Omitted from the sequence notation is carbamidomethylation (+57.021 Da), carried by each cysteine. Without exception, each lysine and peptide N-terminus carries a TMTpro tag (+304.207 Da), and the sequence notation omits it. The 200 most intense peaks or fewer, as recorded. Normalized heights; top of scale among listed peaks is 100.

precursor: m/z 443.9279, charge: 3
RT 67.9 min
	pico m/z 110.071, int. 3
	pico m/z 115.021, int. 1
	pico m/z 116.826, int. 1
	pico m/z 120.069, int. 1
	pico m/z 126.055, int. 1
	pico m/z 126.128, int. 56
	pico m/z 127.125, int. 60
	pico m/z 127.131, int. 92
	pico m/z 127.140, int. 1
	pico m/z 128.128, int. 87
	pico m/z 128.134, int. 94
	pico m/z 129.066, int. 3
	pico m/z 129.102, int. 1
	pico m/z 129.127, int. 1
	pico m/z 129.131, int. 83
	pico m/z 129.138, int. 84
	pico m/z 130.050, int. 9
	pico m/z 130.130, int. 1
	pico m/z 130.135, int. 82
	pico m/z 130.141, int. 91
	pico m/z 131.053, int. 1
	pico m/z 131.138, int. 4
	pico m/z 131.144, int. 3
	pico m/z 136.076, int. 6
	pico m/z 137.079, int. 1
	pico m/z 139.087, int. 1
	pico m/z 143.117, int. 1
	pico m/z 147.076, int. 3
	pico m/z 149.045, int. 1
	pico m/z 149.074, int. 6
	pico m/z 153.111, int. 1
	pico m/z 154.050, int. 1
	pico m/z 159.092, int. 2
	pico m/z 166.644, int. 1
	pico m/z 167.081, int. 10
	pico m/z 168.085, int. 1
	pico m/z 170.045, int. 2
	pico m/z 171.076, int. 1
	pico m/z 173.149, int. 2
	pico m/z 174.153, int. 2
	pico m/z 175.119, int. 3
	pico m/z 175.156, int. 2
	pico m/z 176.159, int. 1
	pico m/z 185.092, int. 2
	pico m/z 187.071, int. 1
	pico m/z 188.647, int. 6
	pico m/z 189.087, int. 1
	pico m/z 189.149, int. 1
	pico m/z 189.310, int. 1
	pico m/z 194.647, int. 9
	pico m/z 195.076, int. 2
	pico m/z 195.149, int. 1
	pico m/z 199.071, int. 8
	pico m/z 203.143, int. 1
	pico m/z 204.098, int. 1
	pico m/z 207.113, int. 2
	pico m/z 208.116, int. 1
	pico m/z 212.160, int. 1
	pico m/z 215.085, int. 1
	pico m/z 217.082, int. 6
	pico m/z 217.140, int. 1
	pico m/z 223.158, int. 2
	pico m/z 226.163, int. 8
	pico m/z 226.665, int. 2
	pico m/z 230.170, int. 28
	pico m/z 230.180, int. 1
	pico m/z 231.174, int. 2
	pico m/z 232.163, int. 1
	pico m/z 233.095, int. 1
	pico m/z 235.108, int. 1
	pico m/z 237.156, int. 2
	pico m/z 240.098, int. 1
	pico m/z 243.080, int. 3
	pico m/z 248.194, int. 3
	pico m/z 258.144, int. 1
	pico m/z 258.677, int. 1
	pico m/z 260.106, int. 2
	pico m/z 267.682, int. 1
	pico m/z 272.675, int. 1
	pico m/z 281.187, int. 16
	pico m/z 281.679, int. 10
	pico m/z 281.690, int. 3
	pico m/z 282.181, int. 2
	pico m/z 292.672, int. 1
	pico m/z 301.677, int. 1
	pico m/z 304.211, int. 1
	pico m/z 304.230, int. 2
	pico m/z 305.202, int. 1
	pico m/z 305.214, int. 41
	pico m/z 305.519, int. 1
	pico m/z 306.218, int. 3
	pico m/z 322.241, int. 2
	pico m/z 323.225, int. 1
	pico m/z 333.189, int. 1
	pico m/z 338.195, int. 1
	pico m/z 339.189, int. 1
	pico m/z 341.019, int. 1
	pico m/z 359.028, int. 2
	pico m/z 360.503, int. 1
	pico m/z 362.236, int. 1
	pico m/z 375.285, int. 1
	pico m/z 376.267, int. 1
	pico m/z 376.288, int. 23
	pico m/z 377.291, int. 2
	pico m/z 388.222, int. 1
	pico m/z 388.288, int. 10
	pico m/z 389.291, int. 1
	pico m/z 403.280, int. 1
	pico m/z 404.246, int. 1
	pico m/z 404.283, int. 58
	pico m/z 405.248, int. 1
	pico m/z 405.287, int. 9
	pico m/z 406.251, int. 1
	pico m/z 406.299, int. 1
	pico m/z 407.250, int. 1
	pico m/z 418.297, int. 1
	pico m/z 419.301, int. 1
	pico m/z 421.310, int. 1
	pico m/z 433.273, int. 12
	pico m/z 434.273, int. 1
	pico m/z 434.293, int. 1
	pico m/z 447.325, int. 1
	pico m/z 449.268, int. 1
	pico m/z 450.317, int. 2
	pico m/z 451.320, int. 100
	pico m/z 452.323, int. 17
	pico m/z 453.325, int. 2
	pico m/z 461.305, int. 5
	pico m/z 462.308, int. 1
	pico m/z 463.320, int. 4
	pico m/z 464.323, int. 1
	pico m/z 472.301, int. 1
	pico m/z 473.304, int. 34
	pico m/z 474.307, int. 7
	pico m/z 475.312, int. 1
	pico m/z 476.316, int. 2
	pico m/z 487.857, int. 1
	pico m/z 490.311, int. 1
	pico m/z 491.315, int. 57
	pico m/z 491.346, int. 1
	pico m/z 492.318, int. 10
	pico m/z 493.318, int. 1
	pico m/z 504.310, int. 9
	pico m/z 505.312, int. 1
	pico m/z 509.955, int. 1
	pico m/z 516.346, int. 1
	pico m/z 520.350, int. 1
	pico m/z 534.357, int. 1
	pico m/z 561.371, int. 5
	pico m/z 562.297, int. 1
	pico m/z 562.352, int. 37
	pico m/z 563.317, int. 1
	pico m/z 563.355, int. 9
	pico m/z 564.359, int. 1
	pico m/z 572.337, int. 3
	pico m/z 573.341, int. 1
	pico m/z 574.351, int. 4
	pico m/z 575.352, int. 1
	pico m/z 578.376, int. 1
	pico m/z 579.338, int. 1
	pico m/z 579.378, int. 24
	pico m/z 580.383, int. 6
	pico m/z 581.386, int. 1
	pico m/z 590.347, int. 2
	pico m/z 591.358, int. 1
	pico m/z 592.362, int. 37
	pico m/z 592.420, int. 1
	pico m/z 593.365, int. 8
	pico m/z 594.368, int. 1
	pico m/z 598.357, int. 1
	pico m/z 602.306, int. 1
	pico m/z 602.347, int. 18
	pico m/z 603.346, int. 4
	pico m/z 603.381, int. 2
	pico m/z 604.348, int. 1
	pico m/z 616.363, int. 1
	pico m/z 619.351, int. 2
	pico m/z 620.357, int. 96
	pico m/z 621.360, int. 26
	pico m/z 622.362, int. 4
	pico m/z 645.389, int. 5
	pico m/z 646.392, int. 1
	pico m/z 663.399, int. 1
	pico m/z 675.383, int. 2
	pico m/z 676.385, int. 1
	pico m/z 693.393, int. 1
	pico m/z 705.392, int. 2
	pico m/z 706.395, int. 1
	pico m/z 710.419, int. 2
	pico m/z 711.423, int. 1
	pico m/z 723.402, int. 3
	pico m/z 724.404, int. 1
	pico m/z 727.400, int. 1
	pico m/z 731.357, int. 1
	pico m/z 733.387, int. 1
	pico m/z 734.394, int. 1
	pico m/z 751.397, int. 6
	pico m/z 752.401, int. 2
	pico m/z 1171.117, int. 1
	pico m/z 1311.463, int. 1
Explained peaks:
451.320	y1 +K
226.163	y1++
404.283	b1 +V
562.352	b3 +AS
693.393	b4 +M
434.293	y1-NH3
620.357	y3-NH3
751.397	y4-NH3
675.383	b4-H2O
376.288	a1
447.325	a2
534.357	a3
187.071	int. DA
305.214	intact tag
126.128	reporter ion
127.125	reporter ion
127.131	reporter ion
127.140	reporter ion
128.128	reporter ion
128.134	reporter ion
129.127	reporter ion
129.131	reporter ion
129.138	reporter ion
130.130	reporter ion
130.135	reporter ion
130.141	reporter ion
131.138	reporter ion
131.144	reporter ion
226.665	y1++ isotope
306.218	intact tag isotope
377.291	a1 isotope
405.287	b1 isotope
452.323	y1 isotope
453.325	y1 2nd isotope
563.355	b3 isotope
564.359	b3 2nd isotope
621.360	y3-NH3 isotope
622.362	y3-NH3 2nd isotope
676.385	b4-H2O isotope
752.401	y4-NH3 isotope
Leading candidate: VASMDAK
Confidence: weak, 60%
Alternative assignments: VSAMDAK - very weak, 5%
Precursor neutral mass: 1328.762 Da

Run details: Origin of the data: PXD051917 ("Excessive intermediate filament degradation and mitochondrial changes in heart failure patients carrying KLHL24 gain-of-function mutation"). The sample was prepared from Homo sapiens. Protein cleavage by trypsin. Data were collected with HCD fragmentation on Orbitrap Exploris 480.